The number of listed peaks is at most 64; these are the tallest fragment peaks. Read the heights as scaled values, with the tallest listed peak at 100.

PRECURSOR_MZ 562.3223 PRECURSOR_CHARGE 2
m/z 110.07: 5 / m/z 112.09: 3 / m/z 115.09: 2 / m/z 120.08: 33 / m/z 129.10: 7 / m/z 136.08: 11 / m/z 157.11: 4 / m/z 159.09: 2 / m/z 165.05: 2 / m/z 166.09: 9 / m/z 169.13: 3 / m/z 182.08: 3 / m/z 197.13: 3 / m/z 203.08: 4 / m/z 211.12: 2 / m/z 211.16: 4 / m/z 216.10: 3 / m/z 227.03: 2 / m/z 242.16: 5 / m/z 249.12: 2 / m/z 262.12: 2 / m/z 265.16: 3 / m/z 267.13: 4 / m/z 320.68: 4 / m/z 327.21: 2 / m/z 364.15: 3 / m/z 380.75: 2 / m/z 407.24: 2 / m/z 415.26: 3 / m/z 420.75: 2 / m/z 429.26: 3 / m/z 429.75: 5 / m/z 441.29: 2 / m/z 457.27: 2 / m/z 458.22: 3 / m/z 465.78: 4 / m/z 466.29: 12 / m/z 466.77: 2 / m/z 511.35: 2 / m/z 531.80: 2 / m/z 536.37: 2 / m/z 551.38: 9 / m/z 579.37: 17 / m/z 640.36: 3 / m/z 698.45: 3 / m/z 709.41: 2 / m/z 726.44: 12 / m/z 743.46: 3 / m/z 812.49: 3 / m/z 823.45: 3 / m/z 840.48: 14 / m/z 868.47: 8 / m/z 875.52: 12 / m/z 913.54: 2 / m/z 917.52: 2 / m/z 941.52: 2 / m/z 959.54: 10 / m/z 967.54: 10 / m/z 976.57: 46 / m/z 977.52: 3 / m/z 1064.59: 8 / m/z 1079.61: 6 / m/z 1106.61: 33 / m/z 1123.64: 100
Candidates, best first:
- RVARIFNTF (99%)
Chemical formula: C52H82N16O12
Monoisotopic mass: 1122.6298 Da
Error: +0.2 ppm
Explained intensity: 50%
Cleavages seen: 7 of 8
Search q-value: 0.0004
Source protein: UDP-glucuronic acid decarboxylase 1 (UXS1, Q8NBZ7)
Organism: Homo sapiens
Observed mass: 1122.630 Da
Residues the ladder does not order: I5-F6
Labelled peaks: 166.09 y1; 267.13 y2; 868.47 y7; 967.54 y8; 327.21 b3; 242.16 b4²⁺; 743.46 b6; 429.26 b7²⁺; 249.12 y2-H2O; 364.15 y3-NH3; 466.29 b4-NH3; 579.37 b5-NH3; 726.44 b6-NH3; 840.48 b7-NH3; 420.75 b7-NH3²⁺; 941.52 b8-NH3; 1123.64 prec; 112.09 R-NH3 immonium; 120.08 F immonium

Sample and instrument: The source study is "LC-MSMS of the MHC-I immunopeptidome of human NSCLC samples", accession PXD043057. Sampled organism(s): Homo sapiens. Recorded for this sample: material: lung tumor tissue; clinical group: non-small cell lung carcinoma; extract: MHC class I immunoprecipitation (W6/32), eluted peptides. Enzyme: none (no digestion step). Instrument for these spectra: orbitrap.